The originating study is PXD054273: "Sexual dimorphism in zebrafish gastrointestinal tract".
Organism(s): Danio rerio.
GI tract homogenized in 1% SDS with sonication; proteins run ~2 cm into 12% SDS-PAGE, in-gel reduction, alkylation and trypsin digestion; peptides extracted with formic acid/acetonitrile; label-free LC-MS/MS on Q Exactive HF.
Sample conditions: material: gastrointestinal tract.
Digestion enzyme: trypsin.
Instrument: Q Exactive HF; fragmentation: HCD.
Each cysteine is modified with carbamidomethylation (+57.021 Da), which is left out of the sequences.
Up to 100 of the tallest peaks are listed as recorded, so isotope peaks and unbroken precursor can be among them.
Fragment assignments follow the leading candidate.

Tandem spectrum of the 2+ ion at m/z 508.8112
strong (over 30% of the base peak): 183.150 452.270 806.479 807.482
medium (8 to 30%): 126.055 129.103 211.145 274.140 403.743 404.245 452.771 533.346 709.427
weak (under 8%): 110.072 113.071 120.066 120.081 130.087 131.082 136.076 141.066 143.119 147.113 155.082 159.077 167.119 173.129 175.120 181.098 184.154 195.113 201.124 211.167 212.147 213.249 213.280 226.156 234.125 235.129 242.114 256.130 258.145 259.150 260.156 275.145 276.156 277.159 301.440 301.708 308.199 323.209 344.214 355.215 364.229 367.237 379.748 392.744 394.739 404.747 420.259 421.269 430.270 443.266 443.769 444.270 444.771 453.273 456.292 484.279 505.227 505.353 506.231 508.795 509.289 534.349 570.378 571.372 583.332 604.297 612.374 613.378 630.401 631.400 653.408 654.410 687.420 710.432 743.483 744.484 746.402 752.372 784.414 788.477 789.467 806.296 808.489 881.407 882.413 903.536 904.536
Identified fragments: y8 at 806.48, y8 M+1 at 807.48, a2 at 183.15, y9(2+) at 452.27, b2 at 211.15, y8(2+) at 403.74, y9(2+) M+1 at 452.77, y3 at 274.14, y7 at 709.43, b5 at 533.35, y8(2+) M+1 at 404.25, y5 at 484.28, y7 M+1 at 710.43, y8 M+2 at 808.49, b6 at 630.40, internal-PPK at 323.21, y2-H2O at 159.08, y9 at 903.54, y9(2+) M+2 at 453.27, y3-H2O at 256.13, a2 M+1 at 184.15, internal-PP at 195.11, b7 at 743.48, y6 at 612.37, b5 M+1 at 534.35, b2 M+1 at 212.15, internal-PK at 226.16, y9 M+1 at 904.54, internal-PPPK at 420.26, y9-H2O(2+) at 443.27, y1 at 120.07, b6 M+1 at 631.40, internal-PP-CO at 167.12, y8-H2O(2+) at 394.74, a5 at 505.35, internal-PG at 155.08, y8(2+) M+2 at 404.75, b3 at 308.20, y7(2+) at 355.22, y3 M+1 at 275.15, y6 M+1 at 613.38
Possible sequences: {"LPPPKPLPGT": "99%"}
PTMs: none | Molecular formula: C49H81N11O12 | Calculated monoisotopic mass: 1015.6066 Da | Error: +1.2 ppm | Intensity explained: 72% | Observed mass: 1015.608 Da | Termini: one end was not made by the enzyme | Residues whose order the peaks leave open: P8-G9